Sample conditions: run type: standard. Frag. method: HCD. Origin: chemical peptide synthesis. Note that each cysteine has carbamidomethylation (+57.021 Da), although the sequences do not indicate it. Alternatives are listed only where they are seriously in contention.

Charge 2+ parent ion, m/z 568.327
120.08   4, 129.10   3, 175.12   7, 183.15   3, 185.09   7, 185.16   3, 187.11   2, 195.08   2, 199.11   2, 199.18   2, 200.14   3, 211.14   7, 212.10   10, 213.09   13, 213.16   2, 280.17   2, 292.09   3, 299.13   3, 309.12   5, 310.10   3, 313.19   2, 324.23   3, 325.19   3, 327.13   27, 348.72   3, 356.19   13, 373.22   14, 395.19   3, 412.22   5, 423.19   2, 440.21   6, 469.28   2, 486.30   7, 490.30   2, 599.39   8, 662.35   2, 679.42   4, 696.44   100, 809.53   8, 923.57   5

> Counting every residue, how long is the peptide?
10 residues in total.

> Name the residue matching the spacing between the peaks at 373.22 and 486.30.
With a residue mass of 113.08, leucine or isoleucine (L/I) matches the gap of 113.08.

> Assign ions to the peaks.
175.12,y1
373.22,y3
486.30,y4
599.39,y5
696.44,y6
348.72,y6++
809.53,y7
923.57,y8
213.09,b2
327.13,b3
440.21,b4
356.19,y3-NH3
469.28,y4-NH3
679.42,y6-NH3
195.08,b2-H2O
309.12,b3-H2O
310.10,b3-NH3
423.19,b4-NH3
185.09,a2
299.13,a3
412.22,a4
183.15,internal LP-CO
199.11,internal PT
211.14,internal LP
212.10,internal PN
324.23,internal LPL
325.19,internal PNL

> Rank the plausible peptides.
DPNLPLLPTR (prob. 99%)